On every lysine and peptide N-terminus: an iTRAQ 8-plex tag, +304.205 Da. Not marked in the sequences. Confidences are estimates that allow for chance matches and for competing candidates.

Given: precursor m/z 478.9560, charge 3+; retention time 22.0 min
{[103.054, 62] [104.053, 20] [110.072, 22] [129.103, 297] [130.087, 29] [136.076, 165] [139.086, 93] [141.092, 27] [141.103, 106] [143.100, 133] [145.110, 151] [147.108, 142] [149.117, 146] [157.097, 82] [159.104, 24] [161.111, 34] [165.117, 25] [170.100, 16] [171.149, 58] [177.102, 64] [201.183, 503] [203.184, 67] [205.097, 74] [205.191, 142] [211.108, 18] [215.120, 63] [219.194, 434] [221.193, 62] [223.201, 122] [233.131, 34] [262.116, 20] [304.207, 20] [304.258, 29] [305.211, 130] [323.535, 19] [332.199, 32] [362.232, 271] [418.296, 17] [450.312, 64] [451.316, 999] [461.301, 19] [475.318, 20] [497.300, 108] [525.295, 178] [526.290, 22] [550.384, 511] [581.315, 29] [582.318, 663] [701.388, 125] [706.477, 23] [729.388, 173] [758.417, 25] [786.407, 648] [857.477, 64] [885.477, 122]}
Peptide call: GYGFGVVK (0.99)
Mods: only the fixed ones | Elemental formula: C54[13C]14H107N15[15N]2O16 | Precursor error: -2.1 ppm | Explained intensity: 63% | Backbone bonds with an ion: 7 of 7 | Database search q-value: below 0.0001 | Order not shown by the fragments: none
Fragment assignments: int(GV-CO) 129.103, immonium Y 136.076, int(GV) 157.097, int(GF-CO) 177.102, int(GF) 205.097, int(GFG) 262.116, cleaved tag 305.211, b1 362.232, y1 451.316, a2 497.300, b2 525.295, y2 550.384, b3 582.318, a4 701.388, y4 706.477, b4 729.388, a5 758.417, b5 786.407, a6 857.477, b6 885.477

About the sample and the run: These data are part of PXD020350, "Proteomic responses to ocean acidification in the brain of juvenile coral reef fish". The sample originates from Acanthochromis polyacanthus. Proteins were cut into peptides with trypsin. Which instrument? Q Exactive HF.